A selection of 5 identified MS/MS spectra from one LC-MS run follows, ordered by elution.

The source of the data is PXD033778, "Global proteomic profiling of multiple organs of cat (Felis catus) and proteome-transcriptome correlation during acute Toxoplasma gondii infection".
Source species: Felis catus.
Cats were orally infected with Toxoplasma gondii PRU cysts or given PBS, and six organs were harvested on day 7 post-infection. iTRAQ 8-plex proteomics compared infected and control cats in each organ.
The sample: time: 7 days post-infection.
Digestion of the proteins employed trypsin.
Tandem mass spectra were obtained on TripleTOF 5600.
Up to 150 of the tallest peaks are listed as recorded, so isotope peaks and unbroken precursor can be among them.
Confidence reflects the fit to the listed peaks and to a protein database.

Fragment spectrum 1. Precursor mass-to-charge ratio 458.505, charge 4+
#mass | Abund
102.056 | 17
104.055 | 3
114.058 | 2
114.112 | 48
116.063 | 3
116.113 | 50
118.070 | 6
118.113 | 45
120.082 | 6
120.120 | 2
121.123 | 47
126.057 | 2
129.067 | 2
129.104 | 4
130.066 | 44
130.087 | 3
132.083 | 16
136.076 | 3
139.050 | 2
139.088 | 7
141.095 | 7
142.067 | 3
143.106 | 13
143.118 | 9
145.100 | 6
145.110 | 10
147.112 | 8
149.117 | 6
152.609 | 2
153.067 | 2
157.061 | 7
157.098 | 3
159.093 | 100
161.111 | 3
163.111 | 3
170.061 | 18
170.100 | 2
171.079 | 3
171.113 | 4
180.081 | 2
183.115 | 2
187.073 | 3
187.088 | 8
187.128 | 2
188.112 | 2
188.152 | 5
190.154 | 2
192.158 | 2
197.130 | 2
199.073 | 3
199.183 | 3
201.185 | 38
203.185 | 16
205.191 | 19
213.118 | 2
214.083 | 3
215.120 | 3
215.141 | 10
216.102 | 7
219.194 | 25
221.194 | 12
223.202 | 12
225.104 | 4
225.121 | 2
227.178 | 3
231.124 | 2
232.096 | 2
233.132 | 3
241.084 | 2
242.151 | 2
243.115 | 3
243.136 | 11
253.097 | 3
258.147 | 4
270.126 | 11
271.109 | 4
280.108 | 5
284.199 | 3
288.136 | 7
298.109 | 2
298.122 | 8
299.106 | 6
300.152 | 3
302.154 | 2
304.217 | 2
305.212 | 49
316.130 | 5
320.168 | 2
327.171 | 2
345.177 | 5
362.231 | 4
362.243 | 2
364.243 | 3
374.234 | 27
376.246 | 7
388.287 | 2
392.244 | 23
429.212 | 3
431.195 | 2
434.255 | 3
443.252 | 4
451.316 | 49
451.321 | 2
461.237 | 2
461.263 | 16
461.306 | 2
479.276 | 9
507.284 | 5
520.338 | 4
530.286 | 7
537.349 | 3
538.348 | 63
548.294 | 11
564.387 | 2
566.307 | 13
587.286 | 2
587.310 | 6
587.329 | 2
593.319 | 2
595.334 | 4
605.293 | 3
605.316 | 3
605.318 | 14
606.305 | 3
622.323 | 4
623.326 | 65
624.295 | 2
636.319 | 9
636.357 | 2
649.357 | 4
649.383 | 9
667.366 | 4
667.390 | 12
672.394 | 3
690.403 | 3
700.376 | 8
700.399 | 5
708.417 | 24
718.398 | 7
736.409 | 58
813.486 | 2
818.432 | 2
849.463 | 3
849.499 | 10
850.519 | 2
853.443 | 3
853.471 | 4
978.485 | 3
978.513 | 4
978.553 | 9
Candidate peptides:
* [iTRAQ8plex]-SSSGLLEWESK[iTRAQ8plex] - near certain, 99%
Fragment ions: 102.056: immonium E, 114.112: tag reporter, 116.113: tag reporter, 118.113: tag reporter, 120.120: tag reporter, 121.123: tag reporter, 143.118: internal GL-CO, 159.093: immonium W, 171.113: internal GL, 288.136: internal EW-CO, 305.212: whole tag, 316.130: internal EW, 345.177: internal SSGL, 364.243: a1, 392.244: b1, 429.212: internal LEW, 451.316: y1, 461.263: b2-H2O, 479.276: b2, 520.338: y2-H2O, 538.348: y2, 548.294: y6++, 566.307: b3, 595.334: a4, 605.318: b4-H2O, 623.326: b4, 649.383: y3-H2O, 667.390: y3, 708.417: a5, 718.398: b5-H2O, 736.409: b5, 849.499: b6, 853.471: y4

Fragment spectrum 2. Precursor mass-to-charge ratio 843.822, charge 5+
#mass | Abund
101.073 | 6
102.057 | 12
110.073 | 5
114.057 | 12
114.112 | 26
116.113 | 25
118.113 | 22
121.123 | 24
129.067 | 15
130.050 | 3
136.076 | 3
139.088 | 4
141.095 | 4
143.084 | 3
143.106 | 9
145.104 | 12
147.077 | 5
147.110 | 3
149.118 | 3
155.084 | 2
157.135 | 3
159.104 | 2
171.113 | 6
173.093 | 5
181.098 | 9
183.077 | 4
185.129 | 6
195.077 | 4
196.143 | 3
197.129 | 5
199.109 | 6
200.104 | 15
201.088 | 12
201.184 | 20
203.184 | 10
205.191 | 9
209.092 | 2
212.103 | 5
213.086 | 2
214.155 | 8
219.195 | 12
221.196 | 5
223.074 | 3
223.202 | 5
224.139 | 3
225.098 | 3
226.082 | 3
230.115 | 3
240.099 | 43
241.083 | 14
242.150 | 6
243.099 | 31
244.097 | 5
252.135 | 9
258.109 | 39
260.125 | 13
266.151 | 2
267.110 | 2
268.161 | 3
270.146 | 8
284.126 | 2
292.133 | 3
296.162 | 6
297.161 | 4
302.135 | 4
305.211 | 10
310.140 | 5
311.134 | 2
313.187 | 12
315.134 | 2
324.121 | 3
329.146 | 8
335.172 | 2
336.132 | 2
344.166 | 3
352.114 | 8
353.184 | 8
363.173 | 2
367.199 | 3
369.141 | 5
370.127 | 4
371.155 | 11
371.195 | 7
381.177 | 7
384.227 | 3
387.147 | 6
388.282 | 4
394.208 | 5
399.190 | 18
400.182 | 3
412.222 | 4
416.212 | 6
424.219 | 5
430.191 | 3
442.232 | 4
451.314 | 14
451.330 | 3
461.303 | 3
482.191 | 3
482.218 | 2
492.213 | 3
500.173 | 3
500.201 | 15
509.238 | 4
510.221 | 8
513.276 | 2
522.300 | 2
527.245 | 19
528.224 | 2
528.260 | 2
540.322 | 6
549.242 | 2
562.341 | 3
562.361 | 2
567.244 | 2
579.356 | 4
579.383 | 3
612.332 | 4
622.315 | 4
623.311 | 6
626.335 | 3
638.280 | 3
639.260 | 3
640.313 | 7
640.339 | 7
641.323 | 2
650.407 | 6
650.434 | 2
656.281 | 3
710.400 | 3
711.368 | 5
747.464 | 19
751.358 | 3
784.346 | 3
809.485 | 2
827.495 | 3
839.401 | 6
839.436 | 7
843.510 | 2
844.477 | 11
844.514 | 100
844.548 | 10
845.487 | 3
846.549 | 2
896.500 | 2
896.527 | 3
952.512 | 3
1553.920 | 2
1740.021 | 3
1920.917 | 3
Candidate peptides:
* [Acetyl]-AEQEPTAEQLAQIAAENEEDEHSVNYK[iTRAQ8plex]PPAQK[iTRAQ8plex] - very likely, 90%
Fragment ions: 110.073: immonium H, 114.112: tag reporter, 116.113: tag reporter, 118.113: tag reporter, 136.076: immonium Y, 243.099: b2, 305.211: whole tag, 371.155: b3, 451.314: y1, 482.191: b4-H2O, 500.201: b4, 562.341: y2-NH3, 579.383: y2, 650.407: y3, 747.464: y4, 827.495: y5-NH3, 1553.920: y8, 1740.021: y10

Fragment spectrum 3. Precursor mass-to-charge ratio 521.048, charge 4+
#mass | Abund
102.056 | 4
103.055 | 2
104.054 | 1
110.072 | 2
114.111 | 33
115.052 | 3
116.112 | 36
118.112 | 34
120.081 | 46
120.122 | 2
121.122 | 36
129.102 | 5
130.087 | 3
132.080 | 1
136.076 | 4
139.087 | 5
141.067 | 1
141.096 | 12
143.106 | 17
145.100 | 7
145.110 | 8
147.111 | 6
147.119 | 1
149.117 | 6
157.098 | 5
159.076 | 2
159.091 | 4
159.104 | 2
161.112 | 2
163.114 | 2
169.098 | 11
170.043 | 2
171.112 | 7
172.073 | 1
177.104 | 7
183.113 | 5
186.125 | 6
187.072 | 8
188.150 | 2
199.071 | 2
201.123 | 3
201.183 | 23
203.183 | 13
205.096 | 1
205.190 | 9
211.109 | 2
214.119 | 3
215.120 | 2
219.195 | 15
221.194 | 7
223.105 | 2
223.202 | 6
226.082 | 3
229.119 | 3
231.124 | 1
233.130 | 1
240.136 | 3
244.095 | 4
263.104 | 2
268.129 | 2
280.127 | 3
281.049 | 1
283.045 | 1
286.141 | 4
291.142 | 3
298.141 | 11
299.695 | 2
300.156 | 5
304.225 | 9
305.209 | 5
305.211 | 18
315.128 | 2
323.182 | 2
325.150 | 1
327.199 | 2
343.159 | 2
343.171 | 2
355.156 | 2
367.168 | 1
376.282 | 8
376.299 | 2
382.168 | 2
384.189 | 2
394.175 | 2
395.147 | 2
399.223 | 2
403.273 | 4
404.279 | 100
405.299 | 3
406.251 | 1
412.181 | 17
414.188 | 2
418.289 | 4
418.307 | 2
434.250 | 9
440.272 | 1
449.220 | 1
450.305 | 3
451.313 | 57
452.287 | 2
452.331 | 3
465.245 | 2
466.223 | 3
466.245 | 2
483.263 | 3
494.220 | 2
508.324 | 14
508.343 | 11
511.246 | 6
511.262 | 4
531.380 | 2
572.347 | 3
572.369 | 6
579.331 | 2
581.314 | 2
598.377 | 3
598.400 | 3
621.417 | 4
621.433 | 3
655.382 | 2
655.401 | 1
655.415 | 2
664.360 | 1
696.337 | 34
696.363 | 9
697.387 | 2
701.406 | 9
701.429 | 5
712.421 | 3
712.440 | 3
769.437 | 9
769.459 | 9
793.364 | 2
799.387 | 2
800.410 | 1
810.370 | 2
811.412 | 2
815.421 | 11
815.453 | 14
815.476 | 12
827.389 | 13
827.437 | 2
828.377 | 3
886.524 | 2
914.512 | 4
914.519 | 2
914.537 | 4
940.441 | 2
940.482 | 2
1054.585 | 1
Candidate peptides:
* [iTRAQ8plex]-VPAENVLGEVGGGFK[iTRAQ8plex] - near certain, 99%
Fragment ions: 114.111: tag reporter, 116.112: tag reporter, 118.112: tag reporter, 120.122: tag reporter, 121.122: tag reporter, 214.119: internal VGG, 268.129: internal GEV-H2O, 286.141: internal GEV, 299.695: y2++, 300.156: internal LGE, 305.211: whole tag, 315.128: internal AEN, 325.150: internal ENV-H2O, 327.199: internal NVL, 343.159: internal ENV, 376.282: a1, 399.223: internal VLGE, 404.279: b1, 412.181: internal PAEN, 451.313: y1, 511.246: internal PAENV, 572.369: b3, 598.377: y2, 655.415: y3, 701.406: b4, 712.421: y4, 769.459: y5, 815.453: b5, 886.524: a6, 914.519: b6, 1054.585: y8

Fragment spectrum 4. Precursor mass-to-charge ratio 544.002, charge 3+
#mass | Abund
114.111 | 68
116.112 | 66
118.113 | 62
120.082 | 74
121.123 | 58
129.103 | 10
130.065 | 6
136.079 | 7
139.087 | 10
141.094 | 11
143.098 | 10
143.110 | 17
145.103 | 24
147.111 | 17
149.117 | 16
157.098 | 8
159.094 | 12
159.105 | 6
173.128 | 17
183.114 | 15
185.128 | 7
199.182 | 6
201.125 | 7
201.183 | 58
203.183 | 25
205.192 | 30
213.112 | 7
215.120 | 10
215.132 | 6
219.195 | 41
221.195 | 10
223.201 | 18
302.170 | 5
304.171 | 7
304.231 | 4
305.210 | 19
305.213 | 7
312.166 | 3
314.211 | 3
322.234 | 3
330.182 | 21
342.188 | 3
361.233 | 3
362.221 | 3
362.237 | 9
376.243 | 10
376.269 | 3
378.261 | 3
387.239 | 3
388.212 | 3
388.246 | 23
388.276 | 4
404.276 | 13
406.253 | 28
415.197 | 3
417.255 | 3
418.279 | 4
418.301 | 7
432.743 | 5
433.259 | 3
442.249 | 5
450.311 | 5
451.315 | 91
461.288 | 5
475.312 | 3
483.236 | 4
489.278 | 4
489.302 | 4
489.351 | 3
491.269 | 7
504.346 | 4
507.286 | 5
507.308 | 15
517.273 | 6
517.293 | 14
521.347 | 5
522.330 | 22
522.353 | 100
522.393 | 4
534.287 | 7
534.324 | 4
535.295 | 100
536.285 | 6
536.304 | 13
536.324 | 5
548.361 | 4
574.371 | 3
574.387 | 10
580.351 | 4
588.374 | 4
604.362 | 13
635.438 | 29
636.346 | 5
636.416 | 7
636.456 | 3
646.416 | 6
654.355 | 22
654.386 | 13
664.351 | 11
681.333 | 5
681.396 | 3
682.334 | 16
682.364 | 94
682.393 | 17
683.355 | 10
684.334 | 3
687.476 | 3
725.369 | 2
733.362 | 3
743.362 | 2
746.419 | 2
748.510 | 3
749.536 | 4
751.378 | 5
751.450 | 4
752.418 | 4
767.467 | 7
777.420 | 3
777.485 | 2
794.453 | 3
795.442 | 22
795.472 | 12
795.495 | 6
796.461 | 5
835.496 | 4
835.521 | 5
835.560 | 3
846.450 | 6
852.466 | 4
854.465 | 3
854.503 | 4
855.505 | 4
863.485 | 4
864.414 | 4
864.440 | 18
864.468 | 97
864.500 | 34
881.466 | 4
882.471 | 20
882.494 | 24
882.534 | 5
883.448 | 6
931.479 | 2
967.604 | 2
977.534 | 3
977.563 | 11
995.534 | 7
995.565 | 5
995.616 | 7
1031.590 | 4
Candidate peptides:
* [iTRAQ8plex]-TEFLSLLAK[iTRAQ8plex] - near certain, 99%
Fragment ions: 114.111: tag reporter, 116.112: tag reporter, 118.113: tag reporter, 121.123: tag reporter, 185.128: internal LA, 305.210: whole tag, 378.261: a1, 406.253: b1, 418.279: y5++, 451.315: y1, 507.308: a2, 517.293: b2-H2O, 522.353: y2, 535.295: b2, 548.361: y7++, 604.362: y8-NH3++, 635.438: y3, 654.386: a3, 664.351: b3-H2O, 682.364: b3, 748.510: y4, 795.442: b4, 835.560: y5, 864.468: b5-H2O, 882.494: b5, 977.563: b6-H2O, 995.565: b6

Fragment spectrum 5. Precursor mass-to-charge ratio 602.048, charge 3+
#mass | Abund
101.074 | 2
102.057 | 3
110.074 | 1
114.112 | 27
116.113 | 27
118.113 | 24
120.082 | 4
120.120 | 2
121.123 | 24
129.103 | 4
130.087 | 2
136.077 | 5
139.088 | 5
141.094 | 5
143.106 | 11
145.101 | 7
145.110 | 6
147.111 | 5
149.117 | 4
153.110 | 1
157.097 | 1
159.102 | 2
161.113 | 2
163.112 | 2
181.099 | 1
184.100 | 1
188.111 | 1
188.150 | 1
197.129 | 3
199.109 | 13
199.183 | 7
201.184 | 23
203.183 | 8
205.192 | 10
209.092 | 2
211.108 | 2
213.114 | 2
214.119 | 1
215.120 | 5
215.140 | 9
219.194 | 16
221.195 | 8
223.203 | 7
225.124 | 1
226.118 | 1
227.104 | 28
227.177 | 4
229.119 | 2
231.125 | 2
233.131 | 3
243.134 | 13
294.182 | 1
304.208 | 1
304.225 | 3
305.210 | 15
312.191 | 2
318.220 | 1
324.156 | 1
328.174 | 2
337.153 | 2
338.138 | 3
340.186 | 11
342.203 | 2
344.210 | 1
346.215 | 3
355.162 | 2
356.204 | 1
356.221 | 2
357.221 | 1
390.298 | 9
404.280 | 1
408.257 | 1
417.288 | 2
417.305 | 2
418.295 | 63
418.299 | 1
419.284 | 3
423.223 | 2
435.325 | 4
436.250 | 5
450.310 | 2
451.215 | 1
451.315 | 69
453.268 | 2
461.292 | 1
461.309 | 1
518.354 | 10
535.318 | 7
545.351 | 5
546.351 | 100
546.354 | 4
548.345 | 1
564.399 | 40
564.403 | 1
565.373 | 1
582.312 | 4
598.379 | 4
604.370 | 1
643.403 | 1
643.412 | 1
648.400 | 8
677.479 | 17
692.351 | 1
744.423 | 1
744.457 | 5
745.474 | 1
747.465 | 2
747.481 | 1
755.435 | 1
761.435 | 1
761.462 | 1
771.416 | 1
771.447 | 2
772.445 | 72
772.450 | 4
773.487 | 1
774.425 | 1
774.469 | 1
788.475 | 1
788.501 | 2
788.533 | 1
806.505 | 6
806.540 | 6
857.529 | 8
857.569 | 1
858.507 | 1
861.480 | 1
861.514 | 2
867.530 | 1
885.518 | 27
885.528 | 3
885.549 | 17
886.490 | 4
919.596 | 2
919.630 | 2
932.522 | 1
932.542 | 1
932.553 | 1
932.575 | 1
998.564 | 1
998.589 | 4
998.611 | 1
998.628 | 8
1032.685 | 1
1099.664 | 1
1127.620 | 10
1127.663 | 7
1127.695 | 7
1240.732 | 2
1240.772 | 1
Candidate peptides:
* [iTRAQ8plex]-IQPEILELIK[iTRAQ8plex] - near certain, 99%
Fragment ions: 114.112: tag reporter, 116.113: tag reporter, 118.113: tag reporter, 120.120: tag reporter, 121.123: tag reporter, 209.092: internal PE-H2O, 215.140: internal EI-CO, 225.124: internal EI-H2O, 226.118: internal QP, 227.104: internal PE, 243.134: internal EI, 305.210: whole tag, 340.186: internal PEI, 355.162: internal QPE, 390.298: a1, 418.295: b1, 451.315: y1, 453.268: internal PEIL, 518.354: a2, 546.351: b2, 564.399: y2, 582.312: internal PEILE, 643.412: b3, 677.479: y3, 744.457: a4, 755.435: b4-NH3, 772.450: b4, 788.501: y4-H2O, 806.540: y4, 867.530: b5-H2O, 885.528: b5, 919.630: y5, 998.628: b6, 1032.685: y6, 1099.664: a7, 1127.663: b7, 1240.732: b8, 1240.772: y8-H2O